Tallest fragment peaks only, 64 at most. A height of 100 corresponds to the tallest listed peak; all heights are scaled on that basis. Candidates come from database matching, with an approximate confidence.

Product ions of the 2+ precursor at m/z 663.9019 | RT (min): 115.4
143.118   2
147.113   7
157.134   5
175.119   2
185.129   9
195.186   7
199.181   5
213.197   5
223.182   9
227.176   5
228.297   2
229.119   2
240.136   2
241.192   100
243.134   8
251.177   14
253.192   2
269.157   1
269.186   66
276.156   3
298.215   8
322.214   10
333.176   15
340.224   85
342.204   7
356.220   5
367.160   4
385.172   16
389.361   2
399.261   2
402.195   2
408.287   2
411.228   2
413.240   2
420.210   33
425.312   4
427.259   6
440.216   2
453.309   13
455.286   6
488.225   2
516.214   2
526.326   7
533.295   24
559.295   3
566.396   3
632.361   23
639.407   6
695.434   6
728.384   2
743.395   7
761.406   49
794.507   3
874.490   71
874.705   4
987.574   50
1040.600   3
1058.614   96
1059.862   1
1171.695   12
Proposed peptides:
- [Acetyl]-LLALLEVLSGEK (confidence 0.80)
- none of these (confidence 0.20)
Observed mass: 1325.789 Da
Assignments:
143.118   2 unknown
147.113   7 y(1)+
157.134   5 internal LA-CO
175.119   2 unknown
185.129   9 internal LA
195.186   7 unknown
199.181   5 internal LL-CO
213.197   5 unknown
223.182   9 unknown
227.176   5 internal LL
228.297   2 unknown
229.119   2 internal EV
240.136   2 unknown
241.192   100 a(2)+
243.134   8 internal LE
251.177   14 b(2)-H2O+
253.192   2 unknown
269.157   1 unknown
269.186   66 b(2)+
276.156   3 y(2)+
298.215   8 internal LAL
322.214   10 b(3)-H2O+
333.176   15 y(3)+
340.224   85 b(3)+
342.204   7 internal LEV
356.220   5 internal LLE
367.160   4 unknown
385.172   16 unknown
389.361   2 unknown
399.261   2 unknown
402.195   2 y(4)-H2O+
408.287   2 unknown
411.228   2 unknown
413.240   2 unknown
420.210   33 y(4)+
425.312   4 a(4)+
427.259   6 internal ALLE
440.216   2 unknown
453.309   13 b(4)+
455.286   6 internal LLEV
488.225   2 unknown
516.214   2 unknown
526.326   7 unknown
533.295   24 y(5)+
559.295   3 unknown
566.396   3 b(5)+
632.361   23 y(6)+
639.407   6 unknown
695.434   6 b(6)+
728.384   2 unknown
743.395   7 y(7)-H2O+
761.406   49 y(7)+
794.507   3 b(7)+
874.490   71 y(8)+
874.705   4 unknown
987.574   50 y(9)+
1040.600   3 y(10)-H2O+
1058.614   96 y(10)+
1059.862   1 unknown
1171.695   12 y(11)+

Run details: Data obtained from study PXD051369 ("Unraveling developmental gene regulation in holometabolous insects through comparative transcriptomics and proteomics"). Sample: Bombyx mori. The sample: material: whole animal; time: pupa, day 3 post-pupation; stage: pupa. Protein digestion was performed with trypsin. Run on Orbitrap Exploris 480, fragmented with HCD.